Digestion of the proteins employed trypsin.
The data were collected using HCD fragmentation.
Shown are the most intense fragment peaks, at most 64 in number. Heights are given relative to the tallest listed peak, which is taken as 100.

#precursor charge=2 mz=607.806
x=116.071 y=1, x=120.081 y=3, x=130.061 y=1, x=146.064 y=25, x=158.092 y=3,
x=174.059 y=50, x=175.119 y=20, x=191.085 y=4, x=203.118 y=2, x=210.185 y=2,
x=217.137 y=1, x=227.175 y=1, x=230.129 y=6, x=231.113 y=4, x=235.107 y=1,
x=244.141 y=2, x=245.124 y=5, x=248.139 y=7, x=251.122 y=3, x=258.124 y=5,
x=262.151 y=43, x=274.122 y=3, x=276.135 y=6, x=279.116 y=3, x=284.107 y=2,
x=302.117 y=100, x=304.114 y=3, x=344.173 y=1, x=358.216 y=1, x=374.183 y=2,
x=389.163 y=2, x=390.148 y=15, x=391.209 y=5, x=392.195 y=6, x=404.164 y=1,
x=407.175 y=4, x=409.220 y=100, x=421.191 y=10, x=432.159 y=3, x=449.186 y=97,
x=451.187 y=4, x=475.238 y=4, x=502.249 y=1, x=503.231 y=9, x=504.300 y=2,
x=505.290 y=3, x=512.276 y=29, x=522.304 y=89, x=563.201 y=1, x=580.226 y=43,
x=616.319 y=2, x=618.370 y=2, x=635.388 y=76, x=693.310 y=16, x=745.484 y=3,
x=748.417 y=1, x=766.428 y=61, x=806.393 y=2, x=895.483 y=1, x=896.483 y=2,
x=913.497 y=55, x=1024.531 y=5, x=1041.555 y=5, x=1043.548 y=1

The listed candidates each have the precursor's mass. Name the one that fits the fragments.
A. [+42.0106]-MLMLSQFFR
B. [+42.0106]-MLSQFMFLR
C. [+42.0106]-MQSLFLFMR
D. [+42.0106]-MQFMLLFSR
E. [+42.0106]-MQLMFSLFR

It is D, [+42.0106]-MQFMLLFSR. Ion types: b and y; matched: 3 for A, 3 for B, 5 for C, 14 for D and 7 for E.

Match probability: 0.99
What each peak is:
302.117 b2
409.220 y3
449.186 b3
522.304 y4
635.388 y5
766.428 y6
913.497 y7
174.059 b1
262.151 y2
580.226 b4
512.276 y8-H2O^2
146.064 a1
175.119 y1
693.310 b5
421.191 a3
248.139 internal QF-CO
392.195 y3-NH3
276.135 internal QF
1041.555 y8
391.209 y3-H2O
1024.531 y8-NH3
245.124 y2-NH3
407.175 internal QFM
274.122 a2
120.081 Imm-F
432.159 b3-NH3
251.122 internal FM-CO
158.092 y1-NH3
279.116 internal FM
806.393 b6
244.141 y2-H2O
284.107 b2-H2O
563.201 b4-NH3
895.483 y7-H2O
227.175 internal LL
358.216 internal MLL
748.417 y6-H2O
235.107 internal FS